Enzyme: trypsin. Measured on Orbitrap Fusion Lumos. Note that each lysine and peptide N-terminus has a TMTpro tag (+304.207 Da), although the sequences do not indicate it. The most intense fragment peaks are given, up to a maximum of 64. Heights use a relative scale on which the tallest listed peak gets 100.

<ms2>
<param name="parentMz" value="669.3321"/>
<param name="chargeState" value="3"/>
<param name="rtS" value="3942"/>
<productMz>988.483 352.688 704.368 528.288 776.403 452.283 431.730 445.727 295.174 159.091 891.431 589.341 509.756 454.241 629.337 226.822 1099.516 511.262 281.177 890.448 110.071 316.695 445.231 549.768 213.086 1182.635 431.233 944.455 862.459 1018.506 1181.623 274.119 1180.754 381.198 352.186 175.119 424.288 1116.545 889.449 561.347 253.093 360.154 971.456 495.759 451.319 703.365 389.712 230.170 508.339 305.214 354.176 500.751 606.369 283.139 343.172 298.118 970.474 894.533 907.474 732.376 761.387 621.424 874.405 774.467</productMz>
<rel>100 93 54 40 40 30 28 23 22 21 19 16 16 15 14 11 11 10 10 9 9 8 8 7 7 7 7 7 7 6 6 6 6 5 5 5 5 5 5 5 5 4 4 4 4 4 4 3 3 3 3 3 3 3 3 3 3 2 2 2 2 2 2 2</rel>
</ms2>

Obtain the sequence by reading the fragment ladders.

The 3+ precursor at m/z 669.3321 corresponds to a neutral mass of 2004.974 Da.

y series read C-terminus first; origin at water plus a proton (19.018):
y1 175.119: +156.101 = R
y? 431.233: +256.114 = a gap consistent with Q + Q
y? 528.288: +97.055 = P
y? 629.337: +101.049 = T
y? 776.403: +147.066 = F
y? 891.431: +115.028 = D
y? 988.483: +97.052 = P
y? 1116.545: +128.062 = Q
MH+ exceeds the last y ion by 889.44, corresponding to an unresolved gap

b ladder as read from the N-terminus, with a proton (1.007) as the base:
b1 452.283: +451.276 = F with the terminal +304.21
b2 589.341: +137.058 = H
b3 704.368: +115.027 = D
b4 890.448: +186.080 = W
b5 1018.506: +128.058 = Q

So far the sequence reads FHDWQPDFTP{256.114}R, with masses in place of the unread parts.

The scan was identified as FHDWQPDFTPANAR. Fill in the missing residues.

ANA accounts for the 256.114 gap (calc. 256.117).
Its calculated mass is 2004.977 Da, and the precursor gives 2004.974.

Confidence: 0.99
Annotated peaks: 175.119 is y1+, 431.233 is y4+, 528.288 is y5+, 629.337 is y6+, 776.403 is y7+, 891.431 is y8+, 988.483 is y9+, 1116.545 is y10+, 452.283 is b1+, 589.341 is b2+, 295.174 is b2++, 704.368 is b3+, 352.688 is b3++, 890.448 is b4+, 445.727 is b4++, 1018.506 is b5+, 509.756 is b5++, 343.172 is y3-NH3+, 511.262 is y5-NH3+, 874.405 is y8-NH3+, 970.474 is y9-H2O+, 971.456 is y9-NH3+, 1099.516 is y10-NH3+, 500.751 is b5-H2O++, 549.768 is b6-NH3++, 424.288 is a1+, 561.347 is a2+, 213.086 is internal-PD, 253.093 is internal-HD, 283.139 is internal-PAN, 354.176 is internal-PANA, 360.154 is internal-PDF, 110.071 is immonium H, 159.091 is immonium W, 305.214 is cleaved tag